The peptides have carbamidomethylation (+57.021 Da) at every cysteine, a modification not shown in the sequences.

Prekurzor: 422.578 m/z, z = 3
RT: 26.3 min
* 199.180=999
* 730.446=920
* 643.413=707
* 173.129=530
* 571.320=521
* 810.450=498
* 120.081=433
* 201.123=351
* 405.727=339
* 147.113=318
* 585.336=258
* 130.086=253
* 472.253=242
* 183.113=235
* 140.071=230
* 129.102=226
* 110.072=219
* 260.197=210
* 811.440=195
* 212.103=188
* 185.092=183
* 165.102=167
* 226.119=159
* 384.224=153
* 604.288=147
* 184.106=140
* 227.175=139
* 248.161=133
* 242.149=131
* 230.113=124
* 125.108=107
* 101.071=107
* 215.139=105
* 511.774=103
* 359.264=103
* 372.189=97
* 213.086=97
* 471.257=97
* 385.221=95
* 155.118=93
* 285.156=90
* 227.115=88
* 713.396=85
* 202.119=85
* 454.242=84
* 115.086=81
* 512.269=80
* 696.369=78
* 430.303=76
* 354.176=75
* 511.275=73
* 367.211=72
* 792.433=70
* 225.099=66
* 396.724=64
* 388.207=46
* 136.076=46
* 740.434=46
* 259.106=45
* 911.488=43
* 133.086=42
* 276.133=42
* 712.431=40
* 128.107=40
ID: LIQTPQLSHTK, very strong
Matched intensity: 39% | Backbone bonds with an ion: 9 of 10 | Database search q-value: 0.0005 | Source protein: Bifunctional enzyme IspD/IspF (ispDF, O25664) | Protein positions: 180-190 | Neutral mass: 1264.712 Da | Residues the ladder does not order: none
Fragment ions: [(199.180, "a2"), (810.450, "y7"), (405.727, "y7^2"), (147.113, "y1"), (585.336, "y5"), (130.086, "y1-NH3"), (472.253, "y4"), (129.102, "y1-H2O"), (110.072, "imm H"), (184.106, "y3-H2O^2"), (227.175, "b2"), (248.161, "y2"), (101.071, "imm Q"), (511.774, "y9-NH3^2"), (385.221, "y3"), (713.396, "y6"), (454.242, "y4-H2O"), (696.369, "y6-NH3"), (511.275, "y9-H2O^2"), (367.211, "y3-H2O"), (792.433, "y7-H2O"), (396.724, "y7-H2O^2"), (911.488, "y8")]

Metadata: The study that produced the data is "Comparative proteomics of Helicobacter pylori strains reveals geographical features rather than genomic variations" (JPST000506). Conditions of this sample: organism: Helicobacter pylori. Enzymatic digestion was performed using trypsin.